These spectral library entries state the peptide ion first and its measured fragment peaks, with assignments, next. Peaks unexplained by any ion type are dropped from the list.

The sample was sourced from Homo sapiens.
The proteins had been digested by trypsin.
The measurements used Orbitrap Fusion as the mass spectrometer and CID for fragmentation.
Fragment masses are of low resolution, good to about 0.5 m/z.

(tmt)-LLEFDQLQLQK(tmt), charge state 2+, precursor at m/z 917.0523
343.25	13	b1
376.23	33	y1
585.39	67	b3
745.48	32	y4
847.51	100	b5
975.46	17	b6
986.67	53	y6
987.66	32	y6 isotope
1088.67	14	b7
1101.63	24	y7
1216.75	19	b8
1217.56	14	b8 isotope
1248.63	47	y8
1249.70	38	y8 isotope
1329.66	16	b9
1377.75	16	y9
1457.92	16	b10
1458.77	16	b10 isotope
1490.81	18	y10
P(correct): 0.99

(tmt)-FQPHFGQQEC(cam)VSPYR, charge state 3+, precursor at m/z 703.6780
377.22	28	b1
435.33	34	y3
443.80	26	b5²⁺
505.37	97	b2
506.21	22	b2 isotope
522.18	72	y4
523.16	20	y4 isotope
536.33	34	b7²⁺
600.21	34	b8²⁺
621.41	36	y5
665.16	58	b9²⁺
686.13	50	y11²⁺
697.85	62	p-H2O³⁺
739.36	100	b4
740.44	41	b4 isotope
744.99	36	b10²⁺
781.47	60	y6
782.38	23	y6 isotope
794.45	56	b11²⁺
802.98	17	y13²⁺
829.17	30	b12-H2O²⁺
838.02	38	b12²⁺
910.42	64	y7
911.42	23	y7 isotope
968.02	34	b14²⁺
1038.52	46	y8
1039.50	23	y8 isotope
1223.51	47	y10
1224.60	22	y10 isotope
1370.67	26	y11
1371.63	18	y11 isotope
P(correct): 0.99